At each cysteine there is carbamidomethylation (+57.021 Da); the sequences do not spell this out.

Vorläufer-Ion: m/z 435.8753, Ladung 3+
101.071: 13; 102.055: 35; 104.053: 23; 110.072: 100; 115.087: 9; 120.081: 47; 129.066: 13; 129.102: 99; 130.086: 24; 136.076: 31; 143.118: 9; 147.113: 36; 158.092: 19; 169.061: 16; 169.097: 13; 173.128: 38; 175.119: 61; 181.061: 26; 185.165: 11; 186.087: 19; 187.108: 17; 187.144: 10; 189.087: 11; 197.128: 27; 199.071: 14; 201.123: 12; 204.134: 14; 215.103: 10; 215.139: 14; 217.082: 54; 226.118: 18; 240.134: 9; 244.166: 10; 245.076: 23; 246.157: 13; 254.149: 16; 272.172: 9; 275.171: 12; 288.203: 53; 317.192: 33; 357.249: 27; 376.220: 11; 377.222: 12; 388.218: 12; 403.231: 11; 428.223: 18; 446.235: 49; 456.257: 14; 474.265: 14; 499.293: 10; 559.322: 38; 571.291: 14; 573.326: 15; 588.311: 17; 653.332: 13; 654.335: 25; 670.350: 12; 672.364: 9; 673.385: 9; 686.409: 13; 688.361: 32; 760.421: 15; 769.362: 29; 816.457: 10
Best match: DEMNKEIEAAR - 99%
Theoretical neutral mass: 1304.6031 Da
Bonds covered: 8 of 10
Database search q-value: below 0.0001
Protein match: Outer dense fiber of sperm tails 2 (ODF2, A0AC11E7G9)
Residues: 659-669
Measured neutral mass: 1304.604 Da
Order not fixed by the main ion series: D1-E2, M3-N4
Ions assigned:
m/z 175.12: y1
m/z 217.08: a2
m/z 446.24: y4
m/z 559.32: y5
m/z 102.06: imm. E
m/z 317.19: y3
m/z 688.36: y6
m/z 104.05: imm. M
m/z 245.08: b2
m/z 158.09: y1-NH3
m/z 428.22: y4-H2O
m/z 246.16: y2
m/z 670.35: y6-H2O
m/z 816.46: y7

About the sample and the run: Species of origin: Ovis aries. The enzyme used for digestion was trypsin. Spectrometer: Q Exactive Plus.